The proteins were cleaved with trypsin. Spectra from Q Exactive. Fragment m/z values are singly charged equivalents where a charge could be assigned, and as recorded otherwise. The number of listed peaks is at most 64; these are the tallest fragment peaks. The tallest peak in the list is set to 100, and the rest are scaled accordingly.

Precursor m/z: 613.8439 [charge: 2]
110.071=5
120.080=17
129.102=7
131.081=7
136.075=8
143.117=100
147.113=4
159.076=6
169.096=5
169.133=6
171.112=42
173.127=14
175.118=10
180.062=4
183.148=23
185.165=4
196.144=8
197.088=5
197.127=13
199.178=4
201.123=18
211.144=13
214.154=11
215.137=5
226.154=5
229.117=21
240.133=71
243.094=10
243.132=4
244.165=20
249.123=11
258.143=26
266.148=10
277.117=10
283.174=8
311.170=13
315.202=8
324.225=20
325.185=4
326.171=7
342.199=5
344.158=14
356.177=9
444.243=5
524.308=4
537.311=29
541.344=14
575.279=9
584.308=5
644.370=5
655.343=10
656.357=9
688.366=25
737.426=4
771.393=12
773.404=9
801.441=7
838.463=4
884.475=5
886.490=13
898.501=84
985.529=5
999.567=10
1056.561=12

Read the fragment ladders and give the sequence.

The neutral mass calculated from the precursor m/z 613.8439 and charge 2+ is 1225.673 Da.

y ladder as read from the C-terminus, with water plus a proton (19.018) as the base:
y1 147.113: +128.095 = K
y2 244.165: +97.052 = P
y3 315.202: +71.037 = A
y4 444.243: +129.041 = E
y5 575.279: +131.036 = M
y6 688.366: +113.087 = L/I
y8 898.501: +210.135 = perhaps L/I + P (order unknown)
y10 1056.561: +158.060 = perhaps A + S, or G + T (order unknown)
The whole peptide (MH+) lies 170.12 above the last y ion, matching perhaps A + V, or G + L/I (order unknown)

For the b series, read from the N-terminus and start from a proton (1.007):
b2 171.112: +170.105 = perhaps A + V, or G + L/I (order unknown)
b3 258.143: +87.031 = S

The complement of y 898.501 lies 71.04 from b 258.143: A

Combined: <170.105>SA<210.135>LMEAPK. These steps give only the mass of each gap. Each L may be isoleucine.

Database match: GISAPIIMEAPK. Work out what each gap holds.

Gap 170.105 -> GI (170.106)
Gap 210.135 -> PI (210.137)
The whole peptide comes to 1225.674 Da, against 1225.673 measured.

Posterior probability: 99%
Ion assignments: y1-H2O 129.102 | internal SA-CO 131.081 | a2 143.117 | y1 147.113 | internal SA 159.076 | internal AP 169.096 | b2 171.112 | internal IS-CO 173.127 | internal PI-CO 183.148 | internal IS 201.123 | internal PI 211.144 | y2-H2O 226.154 | b3-H2O 240.133 | y2 244.165 | b3 258.143 | b4-H2O 311.170 | y3 315.202 | internal PII 324.225 | y4 444.243 | y5 575.279 | internal PIIME 584.308 | internal PIIMEA 655.343 | y6 688.366 | y8 898.501 | y10 1056.561